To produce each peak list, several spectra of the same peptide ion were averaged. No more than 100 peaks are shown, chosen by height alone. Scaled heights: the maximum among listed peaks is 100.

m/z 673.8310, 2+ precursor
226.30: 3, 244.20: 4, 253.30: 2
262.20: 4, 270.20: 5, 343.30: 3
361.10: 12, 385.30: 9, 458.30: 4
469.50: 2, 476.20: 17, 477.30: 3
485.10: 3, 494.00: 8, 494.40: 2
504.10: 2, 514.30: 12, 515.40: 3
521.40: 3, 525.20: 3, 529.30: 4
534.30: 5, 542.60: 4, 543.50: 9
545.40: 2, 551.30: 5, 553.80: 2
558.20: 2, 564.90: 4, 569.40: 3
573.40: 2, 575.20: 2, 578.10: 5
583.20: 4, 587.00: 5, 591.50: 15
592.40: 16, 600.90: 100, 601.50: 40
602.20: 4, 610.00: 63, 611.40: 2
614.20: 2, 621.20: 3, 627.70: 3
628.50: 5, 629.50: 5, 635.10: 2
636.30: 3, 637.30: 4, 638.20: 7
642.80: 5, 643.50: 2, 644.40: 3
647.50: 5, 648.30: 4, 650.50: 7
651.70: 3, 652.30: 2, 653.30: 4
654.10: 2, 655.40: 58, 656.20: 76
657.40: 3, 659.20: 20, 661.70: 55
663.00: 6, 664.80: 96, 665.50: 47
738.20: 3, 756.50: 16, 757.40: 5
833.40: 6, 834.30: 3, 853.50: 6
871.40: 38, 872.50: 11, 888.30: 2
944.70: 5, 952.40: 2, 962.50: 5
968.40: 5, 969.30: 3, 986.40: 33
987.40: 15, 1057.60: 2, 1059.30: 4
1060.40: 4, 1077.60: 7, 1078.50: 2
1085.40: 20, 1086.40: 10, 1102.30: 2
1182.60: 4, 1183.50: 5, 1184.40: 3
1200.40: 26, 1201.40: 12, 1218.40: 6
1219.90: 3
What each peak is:
- 262.20: y2 +DK
- 361.10: y3 +V
- 476.20: y4 +D
- 833.40: y7 +NKD
- 962.50: y8 +E
- 270.20: b2 +LR
- 385.30: b3 +D
- 514.30: b4 +E
- 756.50: b6 +NK
- 871.40: b7 +D
- 986.40: b8 +D
- 494.00: b8(2+)
- 1085.40: b9 +V
- 543.50: b9(2+)
- 1200.40: b10 +D
- 600.90: b10(2+)
- 244.20: y2-H2O
- 1060.40: y9-NH3
- 853.50: b7-H2O
- 968.40: b8-H2O
- 1182.60: b10-H2O
- 1183.50: b10-NH3
- 664.80: precursor-H2O(2+)
- 477.30: y4 13C
- 515.40: b4 13C
- 757.40: b6 13C
- 834.30: y7 13C
- 872.50: b7 13C
- 987.40: b8 13C
- 1086.40: b9 13C
- 1184.40: b10-NH3 13C
- 1201.40: b10 13C
Shortlist:
  LRDENKDDVDK (99%)
Chemical formula: C54H91N17O23; Explained intensity: 46%; Bonds covered: 8 of 10; Source protein: Acetyl-CoA carboxylase (cut6, P78820); Location: 964-974; Order not fixed by the main ion series: L1-R2, N5-K6

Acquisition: Biological source: Schizosaccharomyces pombe. Peptide fragmentation: CID. Fragments were measured at unit resolution, so match them within 0.5 m/z.